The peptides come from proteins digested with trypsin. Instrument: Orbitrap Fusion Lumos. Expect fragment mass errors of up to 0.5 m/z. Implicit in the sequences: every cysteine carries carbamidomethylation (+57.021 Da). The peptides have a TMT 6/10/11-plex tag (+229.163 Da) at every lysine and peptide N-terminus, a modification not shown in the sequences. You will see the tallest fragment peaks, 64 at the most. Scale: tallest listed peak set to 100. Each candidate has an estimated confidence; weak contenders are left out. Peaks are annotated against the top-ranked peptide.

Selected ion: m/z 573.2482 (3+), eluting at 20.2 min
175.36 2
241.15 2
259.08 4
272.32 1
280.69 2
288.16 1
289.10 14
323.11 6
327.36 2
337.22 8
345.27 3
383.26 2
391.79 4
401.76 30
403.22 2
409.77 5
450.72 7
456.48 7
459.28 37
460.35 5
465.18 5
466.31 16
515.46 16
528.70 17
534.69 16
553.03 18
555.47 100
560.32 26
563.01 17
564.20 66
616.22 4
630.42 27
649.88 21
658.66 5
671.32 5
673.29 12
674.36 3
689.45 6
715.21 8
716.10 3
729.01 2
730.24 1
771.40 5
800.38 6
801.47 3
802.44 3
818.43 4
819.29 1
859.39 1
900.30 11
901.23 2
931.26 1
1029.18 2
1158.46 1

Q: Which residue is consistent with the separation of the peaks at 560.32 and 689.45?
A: The separation is 129.13, consistent with glutamate (E) at residue mass 129.04.

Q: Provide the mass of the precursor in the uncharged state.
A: 1716.723 Da, calculated as (m/z − 1.00728) × 3.

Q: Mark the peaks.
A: y_2+ 289.10, y_4+ 459.28, y_5+ 560.32, y_5++ 280.69, y_6+ 689.45, y_6++ 345.27, y_7+ 818.43, y_7++ 409.77, b_4+ 771.40, b_5+ 900.30, b_7+ 1158.46, b_8++ 630.42, b_9++ 658.66, b_10++ 715.21, y_6-H2O+ 671.32, y_7-H2O+ 800.38, y_8-H2O++ 465.18, y_11-H3PO4++ 616.22, b_4-H3PO4+ 673.29, b_5-H3PO4+ 802.44, b_6-H3PO4++ 466.31, b_9-H2O++ 649.88, b_6++ or y_9-NH3++ 515.46, y_4+ 13C 460.35, b_4-H3PO4+ 13C 674.36, y_7-H2O+ 13C 801.47, y_7+ 13C 819.29, b_5+ 13C 901.23

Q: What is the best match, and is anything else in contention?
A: CDS[Phospho]VEEETGINR
Est. probability: 0.99

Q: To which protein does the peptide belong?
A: 3-hydroxy-3-methylglutaryl-coenzyme A reductase (HMGCR, P04035), residues 382 to 393.

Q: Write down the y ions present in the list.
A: y2, y4, y5, y6 and y7.

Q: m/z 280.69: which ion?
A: m/z 280.69 represents y_5++, namely the last 5 residues (TGINR), charge 2+.